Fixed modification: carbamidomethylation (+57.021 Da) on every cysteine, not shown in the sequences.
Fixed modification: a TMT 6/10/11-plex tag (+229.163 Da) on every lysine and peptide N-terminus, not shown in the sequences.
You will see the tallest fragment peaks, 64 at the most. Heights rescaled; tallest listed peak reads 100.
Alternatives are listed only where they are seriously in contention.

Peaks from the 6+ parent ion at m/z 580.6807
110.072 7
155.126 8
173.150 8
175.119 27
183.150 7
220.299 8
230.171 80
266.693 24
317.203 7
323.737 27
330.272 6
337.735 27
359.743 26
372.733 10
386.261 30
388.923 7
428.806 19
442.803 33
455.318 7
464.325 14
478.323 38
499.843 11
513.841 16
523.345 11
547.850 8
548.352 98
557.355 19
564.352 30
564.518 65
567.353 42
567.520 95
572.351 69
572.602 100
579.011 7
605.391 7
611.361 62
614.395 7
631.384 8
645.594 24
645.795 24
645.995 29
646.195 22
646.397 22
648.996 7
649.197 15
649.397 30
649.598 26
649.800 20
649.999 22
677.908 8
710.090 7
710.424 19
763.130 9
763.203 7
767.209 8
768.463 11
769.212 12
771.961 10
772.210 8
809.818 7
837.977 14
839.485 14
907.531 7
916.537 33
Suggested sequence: SKPLAAS(ph)PKPGALKESSDKVSR
P(correct): 75%
Could also be: SKPLAASPKPGALKESS(ph)DKVSR (prob. 10%); SKPLAASPKPGALKES(ph)SDKVSR (prob. 10%)
From protein: Microtubule-associated protein 1B (Map1b, P14873)
Taxon: Mus musculus
Ions assigned for the first candidate: b7-H3PO4++ at 548.352, tag ion at 230.171, parent-H3PO4^6 isotope at 564.518, y13+++ at 611.361, b5++ at 478.323, b4++ at 442.803, y13++ at 916.537, b3++ at 386.261, parent-H3PO4^6 at 564.352, y1+ at 175.119, b2++ at 337.735, y4++ at 359.743, b6++ at 513.841, y12+++ at 579.011, y13-H2O++ at 907.531, b1+ at 317.203

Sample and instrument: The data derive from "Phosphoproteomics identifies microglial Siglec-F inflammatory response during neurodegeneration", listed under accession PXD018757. Taxonomy: Mus musculus. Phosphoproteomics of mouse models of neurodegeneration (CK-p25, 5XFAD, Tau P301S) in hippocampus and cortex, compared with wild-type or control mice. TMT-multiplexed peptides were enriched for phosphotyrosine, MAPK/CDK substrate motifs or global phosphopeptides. Recorded for this sample: method: TMT labelled, phosphopeptide enrichment, LC-MS/MS. Digestion enzyme: trypsin. The technique used to fragment the peptides was HCD.